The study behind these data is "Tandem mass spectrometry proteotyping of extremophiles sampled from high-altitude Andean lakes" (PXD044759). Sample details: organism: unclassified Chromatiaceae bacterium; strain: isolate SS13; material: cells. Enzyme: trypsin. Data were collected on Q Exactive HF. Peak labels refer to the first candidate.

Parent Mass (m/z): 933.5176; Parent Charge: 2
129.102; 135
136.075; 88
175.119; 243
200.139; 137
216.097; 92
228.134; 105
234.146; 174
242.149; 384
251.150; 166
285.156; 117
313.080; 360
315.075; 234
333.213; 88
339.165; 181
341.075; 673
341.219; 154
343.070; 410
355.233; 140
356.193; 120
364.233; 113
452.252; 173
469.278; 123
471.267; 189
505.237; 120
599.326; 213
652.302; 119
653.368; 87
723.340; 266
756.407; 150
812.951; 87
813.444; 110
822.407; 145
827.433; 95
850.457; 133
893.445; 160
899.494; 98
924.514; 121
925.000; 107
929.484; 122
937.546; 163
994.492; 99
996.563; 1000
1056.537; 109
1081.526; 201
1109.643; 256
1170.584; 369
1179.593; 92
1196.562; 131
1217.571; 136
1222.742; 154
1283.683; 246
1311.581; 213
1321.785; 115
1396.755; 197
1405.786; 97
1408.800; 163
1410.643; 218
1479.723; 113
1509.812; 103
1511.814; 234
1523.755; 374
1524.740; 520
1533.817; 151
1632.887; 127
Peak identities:
m/z 175.119: y1 +R
m/z 471.267: y4 +PQA
m/z 599.326: y5 +Q
m/z 827.433: y7 +LD
m/z 1056.537: y9 +TQ
m/z 1170.584: y10 +N
m/z 1283.683: y11 +I
m/z 1396.755: y12 +L
m/z 228.134: b2 +QV
m/z 356.193: b3 +Q
m/z 469.278: b4 +I
m/z 339.165: b3-NH3
m/z 452.252: b4-NH3
m/z 200.139: a2
m/z 924.514: precursor-NH3^2
m/z 341.219: int. VQI
m/z 355.233: int. QIL
Call: QVQILINTQLDQPQAR selected as M+1 85%
Elemental formula: C80H137N25O26; Order not fixed by the main ion series: Q1-V2, T8-Q9, L10-D11, P13-A15